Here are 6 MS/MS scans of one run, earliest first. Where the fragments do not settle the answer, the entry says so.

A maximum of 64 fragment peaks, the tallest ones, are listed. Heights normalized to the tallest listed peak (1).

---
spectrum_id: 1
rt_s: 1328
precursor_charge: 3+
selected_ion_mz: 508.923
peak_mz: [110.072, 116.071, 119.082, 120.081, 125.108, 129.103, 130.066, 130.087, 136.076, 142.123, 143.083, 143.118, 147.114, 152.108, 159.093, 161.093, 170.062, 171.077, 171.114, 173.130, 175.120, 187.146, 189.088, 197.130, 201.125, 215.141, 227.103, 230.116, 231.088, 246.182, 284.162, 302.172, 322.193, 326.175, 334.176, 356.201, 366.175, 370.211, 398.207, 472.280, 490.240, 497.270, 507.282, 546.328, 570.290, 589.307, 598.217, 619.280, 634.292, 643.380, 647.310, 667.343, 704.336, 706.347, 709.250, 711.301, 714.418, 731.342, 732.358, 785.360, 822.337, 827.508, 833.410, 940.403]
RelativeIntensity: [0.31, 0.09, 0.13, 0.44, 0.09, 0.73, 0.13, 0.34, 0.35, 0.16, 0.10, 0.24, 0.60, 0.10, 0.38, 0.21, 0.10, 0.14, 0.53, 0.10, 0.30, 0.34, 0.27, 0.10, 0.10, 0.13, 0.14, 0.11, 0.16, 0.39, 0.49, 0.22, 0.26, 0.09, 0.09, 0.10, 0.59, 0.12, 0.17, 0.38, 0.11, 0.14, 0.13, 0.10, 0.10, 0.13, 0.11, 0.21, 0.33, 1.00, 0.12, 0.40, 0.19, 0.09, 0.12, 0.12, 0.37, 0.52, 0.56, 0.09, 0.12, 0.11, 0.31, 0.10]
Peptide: LTQSDEHEIPEVK
Confidence in the match: 99%
Ion assignments: 129.103 [y1-H2O], 147.114 [y1], 246.182 [y2], 472.280 [y4], 130.087 [y1-NH3], 187.146 [a2], 110.072 [imm H], 215.141 [b2], 647.310 [y11-NH3²⁺], 940.403 [b8], 197.130 [b2-H2O], 706.347 [y12²⁺], 326.175 [b3-NH3]

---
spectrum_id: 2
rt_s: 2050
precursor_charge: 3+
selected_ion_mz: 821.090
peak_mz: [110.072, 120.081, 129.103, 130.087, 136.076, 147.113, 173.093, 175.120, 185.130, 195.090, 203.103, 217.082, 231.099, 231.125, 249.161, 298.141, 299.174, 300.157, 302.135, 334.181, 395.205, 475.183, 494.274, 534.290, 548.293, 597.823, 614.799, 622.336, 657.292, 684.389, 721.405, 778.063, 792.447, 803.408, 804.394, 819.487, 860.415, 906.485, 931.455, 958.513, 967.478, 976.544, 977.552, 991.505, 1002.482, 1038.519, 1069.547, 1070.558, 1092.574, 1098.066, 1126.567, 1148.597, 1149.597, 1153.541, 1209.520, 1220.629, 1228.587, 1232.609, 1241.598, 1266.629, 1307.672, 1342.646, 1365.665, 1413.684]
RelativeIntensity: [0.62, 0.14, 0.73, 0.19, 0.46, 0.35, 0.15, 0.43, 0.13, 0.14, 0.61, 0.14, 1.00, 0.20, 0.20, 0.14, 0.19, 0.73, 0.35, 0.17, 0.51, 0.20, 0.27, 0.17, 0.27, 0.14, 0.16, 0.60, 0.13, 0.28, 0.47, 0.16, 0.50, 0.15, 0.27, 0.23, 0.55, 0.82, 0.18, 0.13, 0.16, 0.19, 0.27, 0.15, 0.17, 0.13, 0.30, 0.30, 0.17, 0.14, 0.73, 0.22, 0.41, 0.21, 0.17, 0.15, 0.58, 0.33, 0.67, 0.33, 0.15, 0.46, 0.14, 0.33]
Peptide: KHDVHLVEHVLDAAKEEYAEK picked at isotope +1
Confidence in the match: 90%
Ion assignments: 129.103 [y1-H2O], 300.157 [b5-H2O²⁺], 110.072 [imm H], 136.076 [imm Y], 147.113 [y1], 1266.629 [y11], 548.293 [b9²⁺], 1153.541 [y10], 130.087 [y1-NH3], 967.478 [y8], 778.063 [y20³⁺], 1098.066 [y19²⁺], 597.823 [b10²⁺], 1038.519 [y9], 958.513 [b8]

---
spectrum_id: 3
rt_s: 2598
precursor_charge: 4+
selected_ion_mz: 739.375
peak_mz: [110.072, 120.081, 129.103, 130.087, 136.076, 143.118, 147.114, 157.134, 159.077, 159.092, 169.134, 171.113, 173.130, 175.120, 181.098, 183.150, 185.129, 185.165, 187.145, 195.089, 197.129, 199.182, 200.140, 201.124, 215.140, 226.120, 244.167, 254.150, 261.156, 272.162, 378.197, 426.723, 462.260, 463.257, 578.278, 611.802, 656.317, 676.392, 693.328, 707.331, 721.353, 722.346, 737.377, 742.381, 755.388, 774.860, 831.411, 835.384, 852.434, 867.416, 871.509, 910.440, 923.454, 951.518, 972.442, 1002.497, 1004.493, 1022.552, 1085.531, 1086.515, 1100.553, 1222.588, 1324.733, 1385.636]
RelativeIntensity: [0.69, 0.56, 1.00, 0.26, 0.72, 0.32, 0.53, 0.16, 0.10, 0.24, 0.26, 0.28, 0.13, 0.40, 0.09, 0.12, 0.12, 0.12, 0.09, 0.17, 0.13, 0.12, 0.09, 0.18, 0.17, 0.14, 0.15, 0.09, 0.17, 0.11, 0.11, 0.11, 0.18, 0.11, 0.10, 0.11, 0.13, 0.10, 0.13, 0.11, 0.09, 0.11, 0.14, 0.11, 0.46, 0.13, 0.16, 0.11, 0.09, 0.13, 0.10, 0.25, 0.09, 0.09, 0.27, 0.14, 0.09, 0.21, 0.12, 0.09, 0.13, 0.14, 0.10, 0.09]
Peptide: no reliable match

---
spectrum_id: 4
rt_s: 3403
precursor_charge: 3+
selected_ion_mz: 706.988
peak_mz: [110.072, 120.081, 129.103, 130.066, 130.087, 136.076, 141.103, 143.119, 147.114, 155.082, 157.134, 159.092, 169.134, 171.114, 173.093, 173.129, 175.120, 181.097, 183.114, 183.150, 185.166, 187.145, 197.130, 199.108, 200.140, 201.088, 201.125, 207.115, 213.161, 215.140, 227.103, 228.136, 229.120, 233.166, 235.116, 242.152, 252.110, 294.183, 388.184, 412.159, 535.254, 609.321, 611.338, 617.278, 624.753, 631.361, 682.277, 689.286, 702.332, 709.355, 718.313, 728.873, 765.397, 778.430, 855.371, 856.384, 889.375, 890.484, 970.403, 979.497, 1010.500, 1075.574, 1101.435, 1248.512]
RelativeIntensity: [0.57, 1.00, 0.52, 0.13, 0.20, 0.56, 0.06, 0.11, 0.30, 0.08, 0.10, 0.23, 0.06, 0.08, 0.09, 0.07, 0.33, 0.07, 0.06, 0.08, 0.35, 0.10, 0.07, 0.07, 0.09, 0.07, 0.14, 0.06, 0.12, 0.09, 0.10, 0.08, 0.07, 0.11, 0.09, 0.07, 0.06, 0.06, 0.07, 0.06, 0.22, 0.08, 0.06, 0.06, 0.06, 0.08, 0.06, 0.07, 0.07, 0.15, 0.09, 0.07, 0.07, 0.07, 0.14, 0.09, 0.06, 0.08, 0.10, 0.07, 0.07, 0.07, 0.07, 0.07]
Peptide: VIQWN[Deamidated]LDFMDHNEQGDR picked at isotope +1
Confidence in the match: 55%
Could also be: VIQWNLDFMDHNEQGDR picked at isotope +2 (35%)
The extra dalton could be deamidation or an isotope peak.
Ion assignments for the leading candidate: 120.081 [imm F], 110.072 [imm H], 185.166 [a2], 175.120 [y1], 159.092 [imm W], 855.371 [y7], 213.161 [b2], 970.403 [y8], 718.313 [y6], 1248.512 [y10], 1101.435 [y9], 624.753 [y10²⁺], 889.375 [y14²⁺], 682.277 [y11²⁺]

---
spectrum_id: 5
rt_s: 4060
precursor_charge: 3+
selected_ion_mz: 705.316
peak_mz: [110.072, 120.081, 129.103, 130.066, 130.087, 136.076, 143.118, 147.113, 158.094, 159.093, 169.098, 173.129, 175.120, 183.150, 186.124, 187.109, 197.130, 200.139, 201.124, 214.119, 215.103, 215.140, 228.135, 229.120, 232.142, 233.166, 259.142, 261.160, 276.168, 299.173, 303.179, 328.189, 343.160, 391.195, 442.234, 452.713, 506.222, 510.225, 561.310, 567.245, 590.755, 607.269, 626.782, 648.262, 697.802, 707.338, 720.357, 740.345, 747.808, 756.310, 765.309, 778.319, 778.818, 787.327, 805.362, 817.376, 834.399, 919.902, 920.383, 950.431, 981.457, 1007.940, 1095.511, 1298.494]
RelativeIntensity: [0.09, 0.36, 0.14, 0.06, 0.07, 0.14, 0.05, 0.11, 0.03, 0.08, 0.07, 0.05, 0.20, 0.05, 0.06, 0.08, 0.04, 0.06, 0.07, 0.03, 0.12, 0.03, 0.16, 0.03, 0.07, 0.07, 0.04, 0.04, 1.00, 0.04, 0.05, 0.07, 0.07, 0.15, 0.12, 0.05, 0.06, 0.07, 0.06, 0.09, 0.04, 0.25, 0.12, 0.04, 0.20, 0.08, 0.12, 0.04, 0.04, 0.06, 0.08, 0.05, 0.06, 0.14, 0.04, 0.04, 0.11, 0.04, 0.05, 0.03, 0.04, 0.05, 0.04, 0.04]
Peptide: VDLNVPLDDNFNITDDTR and a calcium ion in place of two protons (+37.947 Da), position not fixed by the fragments
Confidence in the match: 90%
Ion assignments: 276.168 [y2], 120.081 [imm F], 607.269 [y5], 175.120 [y1], 228.135 [int. LN], 391.195 [y3], 787.327 [y13²⁺], 215.103 [b2], 442.234 [b4], 720.357 [y6], 834.399 [y7], 187.109 [a2], 343.160 [int. DLN], 201.124 [int. DL-CO], 328.189 [b3], 778.818 [y13-NH3²⁺], 186.124 [int. NV-CO], 200.139 [int. LN-CO], 506.222 [y4], 778.319 [y13-H2O²⁺], 1007.940 [y17²⁺], 981.457 [y8], 259.142 [y2-NH3], 817.376 [y7-NH3], 1095.511 [y9], 197.130 [int. VP], 950.431 [y16²⁺], 215.140 [int. IT], 158.094 [y1-NH3], 229.120 [int. DL], 214.119 [int. NV]

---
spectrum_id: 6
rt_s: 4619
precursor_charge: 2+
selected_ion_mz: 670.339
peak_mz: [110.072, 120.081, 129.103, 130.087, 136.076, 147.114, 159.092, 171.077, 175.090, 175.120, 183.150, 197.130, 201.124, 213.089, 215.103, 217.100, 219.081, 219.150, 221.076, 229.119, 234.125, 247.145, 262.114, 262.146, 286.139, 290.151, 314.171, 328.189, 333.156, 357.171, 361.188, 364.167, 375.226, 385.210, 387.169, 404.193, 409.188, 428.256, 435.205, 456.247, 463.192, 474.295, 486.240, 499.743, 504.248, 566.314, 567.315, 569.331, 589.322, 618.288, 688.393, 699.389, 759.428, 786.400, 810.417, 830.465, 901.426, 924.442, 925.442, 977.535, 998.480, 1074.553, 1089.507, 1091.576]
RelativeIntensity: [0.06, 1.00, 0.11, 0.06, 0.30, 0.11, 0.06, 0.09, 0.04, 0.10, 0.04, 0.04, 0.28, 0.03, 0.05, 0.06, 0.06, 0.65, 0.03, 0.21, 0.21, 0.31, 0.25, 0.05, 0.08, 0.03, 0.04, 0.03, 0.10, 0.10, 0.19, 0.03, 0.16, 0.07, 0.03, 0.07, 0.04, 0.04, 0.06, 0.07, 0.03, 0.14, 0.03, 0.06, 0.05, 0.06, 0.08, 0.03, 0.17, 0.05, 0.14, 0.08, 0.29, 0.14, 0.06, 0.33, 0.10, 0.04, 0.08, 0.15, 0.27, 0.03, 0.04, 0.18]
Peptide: DLIPN[Deamidated]GFYMLR
Confidence in the match: 75%
Ion assignments: 120.081 [imm F], 136.076 [imm Y], 201.124 [a2], 998.480 [y8], 229.119 [b2], 786.400 [y6], 901.426 [y7], 175.120 [y1], 499.743 [y8²⁺]

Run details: Proteolysis: trypsin. Which fragmentation method? HCD.